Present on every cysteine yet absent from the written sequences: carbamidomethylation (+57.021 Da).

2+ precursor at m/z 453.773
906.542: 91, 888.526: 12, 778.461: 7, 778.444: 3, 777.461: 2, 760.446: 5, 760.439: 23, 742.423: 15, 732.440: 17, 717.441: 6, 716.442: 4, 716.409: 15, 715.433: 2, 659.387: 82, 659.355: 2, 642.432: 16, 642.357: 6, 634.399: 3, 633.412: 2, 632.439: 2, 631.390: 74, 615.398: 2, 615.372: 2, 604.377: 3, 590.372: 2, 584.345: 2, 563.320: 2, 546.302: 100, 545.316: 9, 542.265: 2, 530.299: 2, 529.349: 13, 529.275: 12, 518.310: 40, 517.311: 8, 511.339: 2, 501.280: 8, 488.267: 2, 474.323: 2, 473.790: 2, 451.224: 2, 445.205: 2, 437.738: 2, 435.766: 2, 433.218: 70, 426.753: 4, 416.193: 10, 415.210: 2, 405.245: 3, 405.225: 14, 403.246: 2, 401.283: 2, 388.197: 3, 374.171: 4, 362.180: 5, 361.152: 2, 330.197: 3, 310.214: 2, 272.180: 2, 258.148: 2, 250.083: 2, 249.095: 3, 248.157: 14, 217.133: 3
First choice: RFEIITK 80%
Measured neutral mass: 905.531 Da
What each peak is:
546.302  b4
906.542  parent
659.387  b5
631.390  a5
433.218  b3
518.310  a4
760.439  b6
732.440  a6
742.423  b6-18
405.225  a3
248.157  y2
529.275  b4-17
416.193  b3-17
642.357  b5-17
330.197  b5^2
474.323  y4
415.210  b3-18

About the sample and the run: Organism(s): Caulobacter vibrioides NA1000. The sample: strain: NA1000; material: whole cells. The enzyme used for digestion was trypsin. For these measurements the instrument was timsTOF Pro.